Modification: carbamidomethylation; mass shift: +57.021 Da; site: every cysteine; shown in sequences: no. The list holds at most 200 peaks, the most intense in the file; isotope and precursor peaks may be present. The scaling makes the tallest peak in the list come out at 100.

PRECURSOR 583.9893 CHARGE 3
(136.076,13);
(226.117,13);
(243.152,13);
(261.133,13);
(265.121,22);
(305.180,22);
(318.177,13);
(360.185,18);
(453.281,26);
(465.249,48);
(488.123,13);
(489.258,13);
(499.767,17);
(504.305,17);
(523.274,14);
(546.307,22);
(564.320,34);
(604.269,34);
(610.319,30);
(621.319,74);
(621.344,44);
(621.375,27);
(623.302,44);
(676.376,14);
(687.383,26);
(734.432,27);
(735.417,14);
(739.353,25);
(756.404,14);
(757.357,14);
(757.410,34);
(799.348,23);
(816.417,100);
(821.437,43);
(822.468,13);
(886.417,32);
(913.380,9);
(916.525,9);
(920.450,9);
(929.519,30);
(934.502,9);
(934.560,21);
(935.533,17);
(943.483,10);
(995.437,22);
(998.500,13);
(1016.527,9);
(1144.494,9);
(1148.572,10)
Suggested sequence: NKPISFEISIGVFGNK
Probability correct: 99%
Modifications: none | Calculated mass: 1748.9461 Da | Precursor error: -0.0 ppm | Bond coverage: 9 of 15 | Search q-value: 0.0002 | Protein match: Otoferlin (D915_003628, A0A4E0S279) | Location: 593-608 | Species: Fasciola hepatica | Residues the ladder does not order: N1-I4, S5-F6, G14-K16
Matched peaks: 226.117 b2-NH3+; 318.177 y3+; 453.281 b4+; 465.249 y4+; 499.767 b9-H2O++; 564.320 y5+; 621.344 y6+; 687.383 b6+; 734.432 y7+; 816.417 b7+; 821.437 y8+; 916.525 y9-H2O+; 929.519 b8+; 1016.527 b9+

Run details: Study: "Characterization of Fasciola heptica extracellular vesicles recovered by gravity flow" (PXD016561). Source organism: Fasciola hepatica. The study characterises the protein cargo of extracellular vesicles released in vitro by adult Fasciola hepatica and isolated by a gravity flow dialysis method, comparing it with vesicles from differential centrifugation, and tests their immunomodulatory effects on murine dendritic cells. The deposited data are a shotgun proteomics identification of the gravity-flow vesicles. Sample details: material: extracellular vesicles from excretory-secretory products; time: adult stage, 5 h culture; extract: gravity flow dialysis isolation. Protease used: trypsin.